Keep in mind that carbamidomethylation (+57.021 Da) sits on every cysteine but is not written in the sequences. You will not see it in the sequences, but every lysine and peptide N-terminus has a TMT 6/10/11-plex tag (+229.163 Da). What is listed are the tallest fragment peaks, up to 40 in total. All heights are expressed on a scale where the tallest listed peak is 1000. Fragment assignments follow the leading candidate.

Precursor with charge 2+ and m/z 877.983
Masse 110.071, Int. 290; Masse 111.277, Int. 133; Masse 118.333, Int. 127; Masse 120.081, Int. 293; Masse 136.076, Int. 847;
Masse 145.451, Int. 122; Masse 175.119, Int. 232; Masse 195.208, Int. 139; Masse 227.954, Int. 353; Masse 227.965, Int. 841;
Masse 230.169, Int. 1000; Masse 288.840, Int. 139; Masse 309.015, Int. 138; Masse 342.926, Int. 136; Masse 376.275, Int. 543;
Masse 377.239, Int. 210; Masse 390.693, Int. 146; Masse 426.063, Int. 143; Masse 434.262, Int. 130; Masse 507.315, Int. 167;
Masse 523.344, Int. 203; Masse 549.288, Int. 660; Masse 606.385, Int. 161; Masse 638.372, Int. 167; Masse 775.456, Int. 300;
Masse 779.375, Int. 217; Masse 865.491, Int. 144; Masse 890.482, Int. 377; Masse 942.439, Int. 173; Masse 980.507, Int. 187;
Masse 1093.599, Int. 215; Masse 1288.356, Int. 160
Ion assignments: 230.169 is cleaved tag | 549.288 is b(3) | 376.275 is y(1) | 890.482 is b(6) | 775.456 is b(5) | 120.081 is imm F | 1093.599 is y(7) | 377.239 is b(1) | 980.507 is y(6) | 507.315 is y(2) | 606.385 is y(3) | 865.491 is y(5) | 434.262 is b(2)
Rank 1: FGDIIDCVVMK
How sure: almost certain, 99%
PTMs: only the fixed ones
Formula: C73[13C]8H133N15[15N]2O21S2
Explained intensity: 48%
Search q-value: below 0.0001

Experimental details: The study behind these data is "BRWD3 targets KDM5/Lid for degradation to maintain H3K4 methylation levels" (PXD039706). Origin (species): Drosophila melanogaster. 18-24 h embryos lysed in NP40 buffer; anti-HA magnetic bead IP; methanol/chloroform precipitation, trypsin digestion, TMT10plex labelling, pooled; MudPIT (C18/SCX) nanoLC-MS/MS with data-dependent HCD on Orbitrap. Peptides were produced with trypsin as the protease. Instrument: Orbitrap Fusion (fragmentation by HCD).